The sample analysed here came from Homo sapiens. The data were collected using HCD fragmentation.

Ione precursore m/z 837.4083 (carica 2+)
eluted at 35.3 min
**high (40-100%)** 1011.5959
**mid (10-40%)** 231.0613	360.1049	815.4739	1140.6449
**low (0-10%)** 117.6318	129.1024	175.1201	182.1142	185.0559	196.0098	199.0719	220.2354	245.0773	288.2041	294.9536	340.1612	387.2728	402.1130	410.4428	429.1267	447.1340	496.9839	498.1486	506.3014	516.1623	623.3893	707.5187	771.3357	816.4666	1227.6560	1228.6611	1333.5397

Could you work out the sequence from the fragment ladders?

Given a precursor m/z of 837.4083 and a charge of 2+, the neutral mass equals 1672.802 Da.

y series, C-terminal residue first, counted from water plus a proton (19.018):
y1 175.1201: +156.1023 = R
y2 288.2041: +113.0840 = L/I
y3 387.2728: +99.0687 = V
y 815.4739: +428.2011 = unidentified residues
y 1011.5959: +196.1220 = maybe P + V; order not shown
y 1140.6449: +129.0490 = E
MH+ - last y ion: 533.16 = unidentified residues

Stepping through the b ions from the N-terminus, beginning from a proton (1.007):
b2 231.0613: +230.0540 = tentatively D + D
b3 360.1049: +129.0436 = E
b4 447.1340: +87.0291 = S

Joining the ladders at b 447.1340 and y 1140.6449: 87.04 = S

These singly charged ions give only part of the sequence: (230.0540 Da)ESSE(196.1220 Da)(428.2011 Da)VLR. L stands for leucine or isoleucine, which have the same mass.

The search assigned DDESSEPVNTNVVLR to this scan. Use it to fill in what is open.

230.0540 = DD (calculated 230.054)
196.1220 = PV (calculated 196.121)
428.2011 = NTNV (calculated 428.202)
The whole peptide comes to 1672.790 Da, against 1672.802 measured.

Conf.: probable, 90%
Labelled peaks: {"175.1201": "y1", "288.2041": "y2", "387.2728": "y3", "815.4739": "y7", "1011.5959": "y9", "506.3014": "y9++", "1140.6449": "y10", "1227.6560": "y11", "231.0613": "b2", "360.1049": "b3", "447.1340": "b4", "429.1267": "b4-H2O", "516.1623": "b5-H2O", "245.0773": "DE internal", "1228.6611": "y11 isotope"}